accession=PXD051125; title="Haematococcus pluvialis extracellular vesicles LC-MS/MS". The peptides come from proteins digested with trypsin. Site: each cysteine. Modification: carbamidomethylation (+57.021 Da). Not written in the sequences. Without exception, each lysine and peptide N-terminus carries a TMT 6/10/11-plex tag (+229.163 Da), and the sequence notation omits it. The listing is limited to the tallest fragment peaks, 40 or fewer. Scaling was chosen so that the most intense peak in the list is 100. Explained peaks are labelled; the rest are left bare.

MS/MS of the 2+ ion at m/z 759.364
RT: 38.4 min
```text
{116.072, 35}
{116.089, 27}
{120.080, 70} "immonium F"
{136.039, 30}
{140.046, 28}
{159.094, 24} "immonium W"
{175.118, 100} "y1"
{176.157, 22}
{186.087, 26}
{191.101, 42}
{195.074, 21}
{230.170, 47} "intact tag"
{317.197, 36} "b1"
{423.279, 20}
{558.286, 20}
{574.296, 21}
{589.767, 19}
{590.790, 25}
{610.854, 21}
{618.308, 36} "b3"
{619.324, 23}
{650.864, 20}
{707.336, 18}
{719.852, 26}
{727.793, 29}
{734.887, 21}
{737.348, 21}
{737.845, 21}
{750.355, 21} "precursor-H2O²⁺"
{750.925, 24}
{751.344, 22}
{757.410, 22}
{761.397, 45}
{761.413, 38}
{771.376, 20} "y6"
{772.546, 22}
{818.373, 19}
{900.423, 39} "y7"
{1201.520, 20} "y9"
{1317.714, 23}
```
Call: SWDESFNTFR [90%]
Modified residues: only the fixed ones
Elemental formula: C66[13C]4H97N16[15N]O21
Share of listed intensity explained: 36%
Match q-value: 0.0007
Order taken from the database: W2-D3, S5-F9